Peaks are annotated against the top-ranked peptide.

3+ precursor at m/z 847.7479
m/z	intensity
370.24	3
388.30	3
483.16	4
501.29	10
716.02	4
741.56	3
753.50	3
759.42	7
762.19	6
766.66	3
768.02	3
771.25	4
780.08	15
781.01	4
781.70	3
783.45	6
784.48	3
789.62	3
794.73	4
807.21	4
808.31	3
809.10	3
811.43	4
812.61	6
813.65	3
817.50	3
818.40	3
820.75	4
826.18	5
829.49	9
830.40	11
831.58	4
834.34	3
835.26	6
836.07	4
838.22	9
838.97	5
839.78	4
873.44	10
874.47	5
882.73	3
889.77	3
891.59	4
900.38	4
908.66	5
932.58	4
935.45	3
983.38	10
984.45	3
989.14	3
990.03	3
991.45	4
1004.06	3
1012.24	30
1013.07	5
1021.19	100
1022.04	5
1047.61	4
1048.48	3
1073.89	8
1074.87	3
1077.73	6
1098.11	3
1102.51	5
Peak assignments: {"759.42": "y_7+", "873.44": "y_8+ +N", "1102.51": "y_10+ +TQ", "780.08": "y_14++", "1021.19": "y_18++", "983.38": "b_8+", "1012.24": "y_18-H2O++", "483.16": "b_4-H2O+", "501.29": "b_4+ or y_9++", "874.47": "y_8+ 13C"}
Match: EEEIPQEQSQLQTQNPVDTSLK, 90%
PTMs: none | Chemical formula: C106H173N29O43 | Theoretical neutral mass: 2540.2242 Da | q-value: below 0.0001 | Protein: Mitochondria-eating protein C-terminal domain-containing protein (CGI_10002917, K1QK25) | Precursor neutral mass: 2540.222 Da

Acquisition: Taxonomy: Magallana gigas. Conditions of this sample: material: gill mitochondria; extract: phosphoprotein-enriched mitochondrial proteins. Peptides were generated by digestion with trypsin. Low-resolution MS/MS; allow 0.5 m/z on fragment masses.